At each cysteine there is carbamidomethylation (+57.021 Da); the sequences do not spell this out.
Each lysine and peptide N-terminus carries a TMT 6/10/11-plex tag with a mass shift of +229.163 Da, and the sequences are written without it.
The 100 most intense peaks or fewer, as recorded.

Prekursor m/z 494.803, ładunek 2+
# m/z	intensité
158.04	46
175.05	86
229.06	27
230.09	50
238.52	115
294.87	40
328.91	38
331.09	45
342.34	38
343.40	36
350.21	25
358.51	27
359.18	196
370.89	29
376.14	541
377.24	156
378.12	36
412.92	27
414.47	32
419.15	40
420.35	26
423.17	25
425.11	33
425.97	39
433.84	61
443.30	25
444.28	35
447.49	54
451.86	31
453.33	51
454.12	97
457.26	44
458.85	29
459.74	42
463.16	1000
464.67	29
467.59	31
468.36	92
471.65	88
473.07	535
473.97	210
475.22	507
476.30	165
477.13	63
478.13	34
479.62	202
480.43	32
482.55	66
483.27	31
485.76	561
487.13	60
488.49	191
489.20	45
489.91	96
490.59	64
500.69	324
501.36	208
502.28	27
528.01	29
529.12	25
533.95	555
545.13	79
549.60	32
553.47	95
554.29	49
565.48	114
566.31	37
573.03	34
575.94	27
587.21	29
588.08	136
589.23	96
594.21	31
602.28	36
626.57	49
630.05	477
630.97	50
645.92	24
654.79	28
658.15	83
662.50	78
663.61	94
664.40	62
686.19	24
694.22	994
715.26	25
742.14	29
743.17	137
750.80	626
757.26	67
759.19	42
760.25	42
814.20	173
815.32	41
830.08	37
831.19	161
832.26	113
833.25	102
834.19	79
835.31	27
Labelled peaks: y1 at 175.05 | b1 at 331.09 | y3 at 359.18 | b2 at 444.28 | a3 at 473.07 | prec-18^2+ at 485.76 | b3 at 501.36 | b3 M+1 at 502.28 | y5 at 545.13 | b4 at 630.05 | b4 M+1 at 630.97 | y6 at 658.15 | b5 at 743.17 | b6 at 814.20 | b6 M+1 at 815.32
Possible identities: {"TLGEIAR": 0.95}
Molecular formula: C40[13C]4H78N11[15N]O13
Theoretical neutral mass: 987.5916 Da
Cleavages seen: 6 of 6
Taxon: Mus musculus
Neutral mass: 987.591 Da

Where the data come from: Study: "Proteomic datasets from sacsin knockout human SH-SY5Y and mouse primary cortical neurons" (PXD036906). The sample was prepared from Mus musculus. The digesting enzyme was trypsin. Peptide fragmentation: CID. The fragment scans are low resolution (about ±0.5 m/z).